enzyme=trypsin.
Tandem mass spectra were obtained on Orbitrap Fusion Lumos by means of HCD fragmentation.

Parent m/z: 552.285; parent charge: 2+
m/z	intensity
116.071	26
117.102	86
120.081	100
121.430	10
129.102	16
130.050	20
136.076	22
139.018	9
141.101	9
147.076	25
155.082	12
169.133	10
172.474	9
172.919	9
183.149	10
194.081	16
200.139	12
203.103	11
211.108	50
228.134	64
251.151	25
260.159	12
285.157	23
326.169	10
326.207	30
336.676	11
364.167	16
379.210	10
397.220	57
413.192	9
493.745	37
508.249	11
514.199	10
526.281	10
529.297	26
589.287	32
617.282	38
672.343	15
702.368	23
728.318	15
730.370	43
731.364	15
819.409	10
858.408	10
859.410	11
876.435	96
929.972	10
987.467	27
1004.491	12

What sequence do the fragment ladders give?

The neutral mass calculated from the precursor m/z 552.285 and charge 2+ is 1102.555 Da.

y series, C-terminal end first, starting from the mass of water plus a proton (19.018):
y1 147.076: +128.058 = Q
y2 260.159: +113.083 = L/I
y3 397.220: +137.061 = H
y5 672.343: +275.123 = a gap, perhaps F + Q, or K + M(+15.99)
y6 819.409: +147.066 = F
y7 876.435: +57.026 = G
y8 1004.491: +128.056 = Q
Remaining mass between the last y ion and MH+: 99.07 = V

b series from the N-terminal end, starting value H+ (1.007):
b2 228.134: +227.127 = a gap, perhaps A + R, or L/I + N, or Q + V
b3 285.157: +57.023 = G

Partial sequence: VQGF{275.123}HLQ. Read L as L or I.

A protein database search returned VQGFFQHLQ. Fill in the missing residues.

FQ accounts for the 275.123 gap (calc. 275.127).
Peptide mass: 1102.556 Da (calculated).

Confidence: 99%
Assigned peaks:
- 120.081: Imm-F
- 876.435: y7
- 228.134: b2
- 397.220: y3
- 211.108: b2-NH3
- 987.467: y8-NH3
- 251.151: int HL
- 147.076: y1
- 285.157: b3
- 130.050: y1-NH3
- 672.343: y5
- 1004.491: y8
- 260.159: y2
- 200.139: a2
- 336.676: y5++
- 859.410: y7-NH3
- 508.249: y4-NH3
- 819.409: y6
- 379.210: y3-H2O
- 413.192: int FQH